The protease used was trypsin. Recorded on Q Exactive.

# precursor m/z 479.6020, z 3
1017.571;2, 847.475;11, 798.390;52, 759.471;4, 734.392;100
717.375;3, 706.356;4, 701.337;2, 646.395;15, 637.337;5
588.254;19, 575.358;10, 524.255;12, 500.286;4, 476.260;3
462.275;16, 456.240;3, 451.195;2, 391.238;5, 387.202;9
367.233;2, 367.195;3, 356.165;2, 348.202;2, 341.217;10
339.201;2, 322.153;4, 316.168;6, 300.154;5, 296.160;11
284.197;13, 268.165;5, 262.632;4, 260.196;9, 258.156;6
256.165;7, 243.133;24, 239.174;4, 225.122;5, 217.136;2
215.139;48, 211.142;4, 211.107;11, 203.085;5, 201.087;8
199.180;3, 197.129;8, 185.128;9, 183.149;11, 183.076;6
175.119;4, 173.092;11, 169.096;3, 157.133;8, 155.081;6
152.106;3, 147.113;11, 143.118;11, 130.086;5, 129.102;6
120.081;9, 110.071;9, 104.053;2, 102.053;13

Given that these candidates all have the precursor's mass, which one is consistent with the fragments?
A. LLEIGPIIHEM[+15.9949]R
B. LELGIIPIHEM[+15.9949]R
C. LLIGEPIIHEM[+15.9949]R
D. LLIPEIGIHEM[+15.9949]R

The answer is B, LELGIIPIHEM[+15.9949]R.

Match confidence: very high, 99%
Assigned peaks: 104.05 (M immonium), 110.07 (H immonium), 175.12 (y(1)+), 215.14 (a(2)+), 225.12 (b(2)-H2O+), 243.13 (b(2)+), 258.16 (y(2)-CH4SO+), 284.20 (int. LGI), 300.15 (int. ELG), 322.15 (y(2)+), 348.20 (int. PIH), 451.20 (y(3)+), 456.24 (y(7)++), 524.26 (y(4)-CH4SO+), 588.25 (y(4)+), 637.34 (y(5)-CH4SO+), 701.34 (y(5)+), 734.39 (y(6)-CH4SO+), 798.39 (y(6)+), 847.48 (y(7)-CH4SO+)
Likely also present: EALAIAMIK/2 at m/z 480.28, with 147.11 (y(1)+), 201.09 (b(2)+), 260.20 (y(2)+), 391.24 (y(3)+), 462.28 (y(4)+), 575.36 (y(5)+), 646.40 (y(6)+)